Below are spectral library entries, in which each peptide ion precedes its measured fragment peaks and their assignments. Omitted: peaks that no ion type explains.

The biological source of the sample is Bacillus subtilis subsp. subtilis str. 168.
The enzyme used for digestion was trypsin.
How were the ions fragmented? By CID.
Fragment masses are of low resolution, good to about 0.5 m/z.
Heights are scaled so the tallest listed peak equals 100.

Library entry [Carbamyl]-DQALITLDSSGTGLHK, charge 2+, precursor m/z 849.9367
286.98	15	b2
358.06	54	b3
471.14	49	b4
584.34	14	b5
612.42	9	y6
667.24	21	b6-H2O
685.40	10	b6
699.51	12	y7
706.88	9	y14 2+
762.18	8	y15-H2O 2+
770.99	18	y15 2+
780.34	21	b7-H2O
786.45	36	y8
787.48	7	y8 isotope
840.82	8	parent-H2O 2+
883.56	6	y9-H2O
901.46	41	y9
902.41	8	y9 isotope
1014.55	30	y10
1097.63	8	y11-H2O
1115.58	100	y11
1116.53	19	y11 isotope
1210.62	7	y12-H2O
1228.75	54	y12
1229.77	7	y12 isotope
1341.81	10	y13
1552.90	6	b15
Assignment confidence: 0.90

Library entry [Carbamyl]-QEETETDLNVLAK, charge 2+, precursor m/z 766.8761
331.29	24	y3
430.21	44	b3
531.21	23	b4
544.42	22	y5
642.31	32	b5-H2O
657.66	34	y6
743.45	26	b6-H2O
757.82	77	parent-H2O 2+
873.58	93	y8
989.52	30	b8
990.47	23	b8 isotope
1002.70	52	y9
1085.68	20	y10-H2O or b9-H2O
1103.76	44	y10
1185.61	21	b10-NH3
1202.65	100	b10
1315.76	35	b11
1361.76	26	y12
1368.61	20	b12-H2O
1386.83	27	b12
Assignment confidence: 0.90